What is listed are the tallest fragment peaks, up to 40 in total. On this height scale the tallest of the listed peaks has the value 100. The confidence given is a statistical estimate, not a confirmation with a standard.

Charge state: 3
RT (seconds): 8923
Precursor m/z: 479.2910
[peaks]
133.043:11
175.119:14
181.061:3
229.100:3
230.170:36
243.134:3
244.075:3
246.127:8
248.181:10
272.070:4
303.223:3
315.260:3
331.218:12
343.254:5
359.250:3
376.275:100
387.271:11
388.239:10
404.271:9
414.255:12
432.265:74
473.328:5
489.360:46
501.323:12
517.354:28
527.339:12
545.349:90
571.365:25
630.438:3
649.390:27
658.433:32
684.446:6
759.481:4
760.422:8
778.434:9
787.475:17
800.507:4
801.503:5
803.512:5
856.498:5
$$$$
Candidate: (tmt)-TTIIEC(cam)LK(tmt)
Estimated confidence: 0.99
Mods: a TMT 6/10/11-plex tag on the N-terminus, carbamidomethylation on C6 and a TMT 6/10/11-plex tag on K8; Formula: C58[13C]8H116N12[15N]2O18S; Explained intensity: 79%; Cleavages seen: 7 of 7; From protein: DNA repair protein RAD50 (RAD50, Q92878); Precursor neutral mass: 1434.851 Da
Assignments:
| m/z | ion |
|---|---|
| 133.043 | imm. C(cam) |
| 230.170 | cleaved tag |
| 243.134 | int IE |
| 303.223 | a(1) |
| 331.218 | b(1) |
| 359.250 | y(1)-NH3 |
| 376.275 | y(1) |
| 404.271 | a(2) |
| 414.255 | b(2)-H2O |
| 432.265 | b(2) |
| 489.360 | y(2) |
| 517.354 | a(3) |
| 527.339 | b(3)-H2O |
| 545.349 | b(3) |
| 630.438 | a(4) |
| 649.390 | y(3) |
| 658.433 | b(4) |
| 759.481 | a(5) |
| 760.422 | y(4)-H2O |
| 778.434 | y(4) |
| 787.475 | b(5) |

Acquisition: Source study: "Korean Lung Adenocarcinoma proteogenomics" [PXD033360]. Organism(s): Homo sapiens. The digesting enzyme was trypsin. Instrument: Q Exactive (fragmentation by HCD).